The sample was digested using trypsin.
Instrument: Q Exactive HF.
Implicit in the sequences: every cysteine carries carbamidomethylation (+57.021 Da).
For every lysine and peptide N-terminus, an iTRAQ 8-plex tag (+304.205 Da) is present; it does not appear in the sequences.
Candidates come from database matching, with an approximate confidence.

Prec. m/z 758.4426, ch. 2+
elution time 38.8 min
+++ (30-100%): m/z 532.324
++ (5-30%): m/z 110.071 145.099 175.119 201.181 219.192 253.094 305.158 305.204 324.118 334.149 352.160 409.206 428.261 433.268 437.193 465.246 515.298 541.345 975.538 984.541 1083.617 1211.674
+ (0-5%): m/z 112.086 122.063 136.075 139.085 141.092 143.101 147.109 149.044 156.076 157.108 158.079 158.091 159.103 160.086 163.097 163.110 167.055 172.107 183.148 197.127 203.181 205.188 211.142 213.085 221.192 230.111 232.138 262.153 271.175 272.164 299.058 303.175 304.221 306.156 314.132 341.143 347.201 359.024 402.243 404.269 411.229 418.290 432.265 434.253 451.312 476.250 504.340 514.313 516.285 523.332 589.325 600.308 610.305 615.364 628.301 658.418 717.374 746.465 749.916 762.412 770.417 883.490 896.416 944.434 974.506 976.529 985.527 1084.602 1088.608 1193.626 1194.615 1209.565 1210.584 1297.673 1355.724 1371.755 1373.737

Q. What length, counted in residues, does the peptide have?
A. 11 residues long.

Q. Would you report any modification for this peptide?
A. None.

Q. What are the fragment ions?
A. y1+ +R (175.119), y2+ +G (232.138), y4+ +PV (428.261), y5+ +L (541.345), y5++ (271.175), y7+ +ND (770.417), y8+ +I (883.490), y9+ +T (984.541), y10+ +V (1083.617), b1+ +Q (433.268), b4+ +VTI (746.465), b6+ +ND (975.538), b7+ +L (1088.608), y1-H2O+ (157.108), y1-NH3+ (158.091), y4-NH3+ (411.229), b3-H2O+ (615.364), a2+ (504.340), parent-NH3++ (749.916), immonium R-NH3 (112.086)

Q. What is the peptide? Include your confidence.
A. QVTINDLPVGR
ID confidence: secure